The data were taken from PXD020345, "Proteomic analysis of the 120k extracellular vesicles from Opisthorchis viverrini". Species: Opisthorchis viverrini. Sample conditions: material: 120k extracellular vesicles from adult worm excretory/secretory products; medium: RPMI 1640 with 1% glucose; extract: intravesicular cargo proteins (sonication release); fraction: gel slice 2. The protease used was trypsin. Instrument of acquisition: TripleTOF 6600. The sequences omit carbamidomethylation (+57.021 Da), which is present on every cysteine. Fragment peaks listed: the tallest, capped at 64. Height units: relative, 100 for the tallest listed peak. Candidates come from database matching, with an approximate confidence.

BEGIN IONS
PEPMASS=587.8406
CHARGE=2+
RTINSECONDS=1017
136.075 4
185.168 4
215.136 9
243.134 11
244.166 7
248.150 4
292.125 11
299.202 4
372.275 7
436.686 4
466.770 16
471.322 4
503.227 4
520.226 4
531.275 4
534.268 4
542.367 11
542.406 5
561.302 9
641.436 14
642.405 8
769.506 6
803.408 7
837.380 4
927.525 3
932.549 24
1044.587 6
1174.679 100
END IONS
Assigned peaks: 244.17 (y2+ +PK), 372.28 (y3+ +K), 471.32 (y4+ +V), 542.37 (y5+ +A), 641.44 (y6+ +V), 769.51 (y7+ +Q), 932.55 (y8+ +Y), 466.77 (y8++), 243.13 (b2+ +IE), 534.27 (b4+ +YQ), 803.41 (b7+ +VAV), 1044.59 (y9-NH3+), 215.14 (a2+), 1174.68 (p+), 292.13 (int. YQ), 136.08 (Imm-Y)
Match: IEYQVAVKPK
P(correct): 99%
Elemental formula: C55H91N13O15
Monoisotopic mass: 1173.6758 Da
Precursor error: -7.8 ppm
Matched intensity: 82%
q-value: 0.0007
Neutral mass: 1173.667 Da